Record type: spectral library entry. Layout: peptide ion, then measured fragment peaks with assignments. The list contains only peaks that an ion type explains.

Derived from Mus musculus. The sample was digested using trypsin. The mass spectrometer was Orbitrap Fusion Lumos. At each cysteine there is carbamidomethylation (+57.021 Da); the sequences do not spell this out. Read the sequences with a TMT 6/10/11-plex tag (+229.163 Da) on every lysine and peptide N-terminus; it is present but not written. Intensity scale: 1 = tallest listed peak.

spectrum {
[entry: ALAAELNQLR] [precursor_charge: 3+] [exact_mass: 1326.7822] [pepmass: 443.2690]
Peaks
1. [158.093, 0.10] "y1-NH3"
2. [173.093, 0.02] "int. AE-CO"
3. [175.120, 0.30] "y1"
4. [201.088, 0.03] "int. AE"
5. [228.135, 0.03] "int. LN"
6. [230.171, 0.16] "cleaved tag"
7. [243.110, 0.11] "int. NQ"
8. [271.178, 0.06] "y2-NH3"
9. [273.214, 0.13] "a1"
10. [288.204, 0.11] "y2"
11. [301.209, 0.48] "b1"
12. [356.194, 0.07] "int. LNQ"
13. [386.298, 0.15] "a2"
14. [398.253, 0.02] "y3-H2O"
15. [399.237, 0.06] "y3-NH3"
16. [414.293, 0.72] "b2"
17. [416.263, 0.12] "y3"
18. [457.335, 0.12] "a3"
19. [485.330, 1.00] "b3"
20. [513.280, 0.13] "y4-NH3"
21. [528.373, 0.08] "a4"
22. [530.307, 0.44] "y4"
23. [556.368, 0.54] "b4"
24. [626.365, 0.04] "y5-NH3"
25. [643.391, 0.22] "y5"
26. [657.416, 0.11] "a5"
27. [685.411, 0.28] "b5"
28. [754.424, 0.06] "y6-H2O"
29. [772.434, 0.06] "y6"
30. [843.472, 0.01] "y7"
}
Posterior probability: 99%

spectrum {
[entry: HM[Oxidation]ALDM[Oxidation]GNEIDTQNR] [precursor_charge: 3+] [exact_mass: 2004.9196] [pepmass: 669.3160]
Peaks
1. [158.093, 0.07] "y1-NH3"
2. [172.072, 0.06] "int. GN"
3. [175.119, 0.24] "y1"
4. [184.118, 0.10] "b1^2+"
5. [230.171, 0.31] "cleaved tag"
6. [244.093, 0.08] "int. NE"
7. [257.636, 0.80] "b2^2+"
8. [263.070, 0.10] "int. DM[Oxidation]"
9. [272.136, 0.17] "y2-NH3"
10. [289.162, 0.11] "y2"
11. [293.155, 0.63] "b3^2+"
12. [339.235, 0.28] "a1"
13. [349.697, 0.06] "b4^2+"
14. [367.230, 0.71] "b1"
15. [400.195, 0.09] "y3-NH3"
16. [407.211, 0.60] "b5^2+"
17. [417.222, 0.11] "y3"
18. [450.267, 0.22] "b2-CH4SO"
19. [480.728, 0.10] "b6^2+"
20. [501.243, 0.10] "y4-NH3"
21. [514.266, 0.33] "b2"
22. [518.269, 1.00] "y4"
23. [521.304, 0.33] "b3-CH4SO"
24. [557.308, 0.12] "a3"
25. [585.303, 0.36] "b3"
26. [615.286, 0.09] "y5-H2O"
27. [616.270, 0.07] "y5-NH3"
28. [633.296, 0.80] "y5"
29. [634.389, 0.22] "b4-CH4SO"
30. [698.387, 0.18] "b4"
31. [746.381, 0.44] "y6"
32. [749.416, 0.40] "b5-CH4SO"
33. [813.414, 0.23] "b5"
34. [857.413, 0.18] "y7-H2O"
35. [875.423, 0.27] "y7"
36. [972.440, 0.06] "y8-NH3"
37. [989.466, 0.11] "y8"
38. [1029.461, 0.09] "y9-NH3"
39. [1046.487, 0.20] "y9"
40. [1129.525, 0.06] "y10-CH4SO"
41. [1244.551, 0.09] "y11-CH4SO"
}
Posterior probability: 99%

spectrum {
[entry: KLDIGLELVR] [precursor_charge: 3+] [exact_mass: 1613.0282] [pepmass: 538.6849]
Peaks
1. [158.093, 0.12] "y1-NH3"
2. [175.119, 0.61] "y1"
3. [230.171, 0.87] "cleaved tag"
4. [257.161, 0.08] "y2-NH3"
5. [294.218, 0.12] "b1^2+"
6. [387.273, 0.15] "y3"
7. [408.274, 1.00] "b3^2+"
8. [493.327, 0.49] "b5^2+"
9. [549.869, 0.43] "b6^2+"
10. [614.390, 0.90] "b7^2+"
11. [670.933, 0.12] "b8^2+"
12. [686.421, 0.22] "y6"
13. [799.505, 0.59] "y7"
14. [914.531, 0.14] "y8"
15. [1027.616, 0.13] "y9"
}
Posterior probability: 99%

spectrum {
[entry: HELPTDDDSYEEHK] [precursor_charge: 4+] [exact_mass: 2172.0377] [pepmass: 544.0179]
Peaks
1. [136.076, 0.20] "imm(Y)"
2. [171.113, 0.13] "int. PT-CO"
3. [184.119, 0.05] "b1^2+"
4. [199.108, 0.05] "int. PT"
5. [230.170, 0.58] "cleaved tag"
6. [231.061, 0.11] "int. DD"
7. [248.640, 0.20] "b2^2+"
8. [257.171, 0.16] "y2^2+"
9. [305.182, 0.06] "b3^2+"
10. [312.687, 0.06] "y3-H2O^2+"
11. [339.235, 0.11] "a1"
12. [367.230, 0.60] "b1"
13. [376.276, 0.63] "y1"
14. [377.209, 0.08] "y4-H2O^2+"
15. [429.161, 0.06] "int. PTDD"
16. [468.277, 0.16] "a2"
17. [496.272, 1.00] "b2"
18. [511.261, 0.13] "y6^2+"
19. [513.335, 0.42] "y2"
20. [559.771, 0.05] "y7-H2O^2+"
21. [568.773, 0.06] "y7^2+"
22. [581.360, 0.05] "a3"
23. [609.356, 0.41] "b3"
24. [624.367, 0.08] "y3-H2O"
25. [626.288, 0.06] "y8^2+"
26. [642.378, 0.17] "y3"
27. [683.802, 0.08] "y9^2+"
28. [734.326, 0.19] "y10^2+"
29. [753.412, 0.05] "y4-H2O"
30. [771.420, 0.25] "y4"
31. [934.482, 0.10] "y5"
32. [1021.512, 0.07] "y6"
}
Posterior probability: 99%

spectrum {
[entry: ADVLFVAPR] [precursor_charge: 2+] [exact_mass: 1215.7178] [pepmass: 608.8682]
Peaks
1. [120.081, 0.55] "imm(F)"
2. [158.093, 0.11] "y1-NH3"
3. [175.119, 0.28] "y1"
4. [230.171, 1.00] "cleaved tag"
5. [255.146, 0.43] "y2-NH3"
6. [272.172, 0.27] "y2"
7. [273.213, 0.09] "a1"
8. [301.208, 0.10] "b1"
9. [326.183, 0.12] "y3-NH3"
10. [328.188, 0.04] "int. DVL"
11. [343.210, 0.09] "y3"
12. [360.229, 0.07] "int. VLF"
13. [416.235, 0.44] "b2"
14. [442.278, 0.06] "y4"
15. [487.309, 0.05] "a3"
16. [515.304, 0.32] "b3"
17. [589.346, 0.07] "y5"
18. [600.393, 0.06] "a4"
19. [628.388, 0.75] "b4"
20. [702.435, 0.10] "y6"
21. [747.461, 0.12] "a5"
22. [775.457, 0.63] "b5"
23. [801.500, 0.39] "y7"
24. [874.525, 0.17] "b6"
25. [916.526, 0.10] "y8"
26. [945.562, 0.07] "b7"
}
Posterior probability: 99%

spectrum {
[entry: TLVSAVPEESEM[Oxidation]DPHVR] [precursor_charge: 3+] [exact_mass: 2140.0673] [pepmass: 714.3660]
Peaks
1. [158.092, 0.04] "y1-NH3"
2. [175.119, 0.21] "y1"
3. [199.108, 0.19] "int. PE-CO"
4. [213.087, 0.03] "int. DP"
5. [227.103, 0.20] "int. PE"
6. [230.170, 0.25] "cleaved tag"
7. [235.119, 0.08] "int. PH"
8. [274.188, 0.05] "y2"
9. [331.218, 0.12] "b1"
10. [356.146, 0.06] "int. PEE"
11. [444.302, 0.23] "b2"
12. [491.273, 0.11] "y4-NH3"
13. [508.300, 1.00] "y4"
14. [515.377, 0.03] "a3"
15. [543.371, 0.26] "b3"
16. [602.411, 0.03] "a4"
17. [612.393, 0.20] "b4-H2O"
18. [623.329, 0.03] "y5"
19. [630.403, 0.50] "b4"
20. [673.445, 0.14] "a5"
21. [683.430, 0.16] "b5-H2O"
22. [701.440, 0.53] "b5"
23. [706.363, 0.04] "y6-CH4SO"
24. [772.513, 0.05] "a6"
25. [800.509, 0.15] "b6"
26. [899.408, 0.03] "y7"
27. [922.437, 0.07] "y8-CH4SO"
28. [986.431, 0.04] "y8"
29. [1051.481, 0.08] "y9-CH4SO"
30. [1180.523, 0.04] "y10-CH4SO"
31. [1277.577, 0.13] "y11-CH4SO"
32. [1341.574, 0.03] "y11"
}
Posterior probability: 99%